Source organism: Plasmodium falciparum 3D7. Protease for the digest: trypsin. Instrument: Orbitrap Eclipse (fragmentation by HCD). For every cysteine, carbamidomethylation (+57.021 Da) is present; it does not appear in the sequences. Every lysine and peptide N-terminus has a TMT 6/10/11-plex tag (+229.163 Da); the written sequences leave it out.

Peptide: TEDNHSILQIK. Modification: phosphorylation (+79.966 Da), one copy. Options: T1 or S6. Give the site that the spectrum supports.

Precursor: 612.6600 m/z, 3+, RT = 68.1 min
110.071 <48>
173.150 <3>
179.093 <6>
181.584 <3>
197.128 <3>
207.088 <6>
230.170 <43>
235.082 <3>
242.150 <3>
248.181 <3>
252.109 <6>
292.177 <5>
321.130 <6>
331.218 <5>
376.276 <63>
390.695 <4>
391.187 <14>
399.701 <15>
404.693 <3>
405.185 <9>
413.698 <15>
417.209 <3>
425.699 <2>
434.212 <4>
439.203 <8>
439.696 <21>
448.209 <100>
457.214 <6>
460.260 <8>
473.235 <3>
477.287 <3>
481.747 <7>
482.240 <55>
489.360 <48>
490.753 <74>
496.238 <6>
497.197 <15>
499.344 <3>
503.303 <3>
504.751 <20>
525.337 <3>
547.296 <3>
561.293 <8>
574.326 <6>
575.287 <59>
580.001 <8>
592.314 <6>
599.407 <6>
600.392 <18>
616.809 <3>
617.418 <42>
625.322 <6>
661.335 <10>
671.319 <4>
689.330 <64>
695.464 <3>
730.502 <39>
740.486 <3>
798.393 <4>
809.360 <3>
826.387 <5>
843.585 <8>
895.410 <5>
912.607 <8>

The observation of b5(2+) at 413.698, b3 at 575.287 and b4 at 689.330 is consistent with S6 and inconsistent with T1. Site: S6. Peptide: TEDNHS(+79.97)ILQIK.

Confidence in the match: high, 99%
Labelled peaks: 110.071 (H immonium), 230.170 (whole tag), 242.150 (int. LQ), 252.109 (int. NH), 331.218 (b1), 376.276 (y1), 404.693 (b5-H2O(2+)), 405.185 (b5-NH3(2+)), 413.698 (b5(2+)), 448.209 (b6-H3PO4(2+)), 460.260 (b2), 489.360 (y2), 497.197 (b6(2+)), 504.751 (b7-H3PO4(2+)), 525.337 (y7-H3PO4(2+)), 547.296 (a3), 561.293 (b8-H3PO4(2+)), 574.326 (y7(2+)), 575.287 (b3), 580.001 (prec-H3PO4(3+)), 599.407 (y3-H2O), 600.392 (y3-NH3), 617.418 (y3), 625.322 (b9-H3PO4(2+)), 661.335 (a4), 671.319 (b4-H2O), 689.330 (b4), 730.502 (y4), 798.393 (a5), 809.360 (b5-NH3), 826.387 (b5), 843.585 (y5), 895.410 (b6-H3PO4), 912.607 (y6-H3PO4)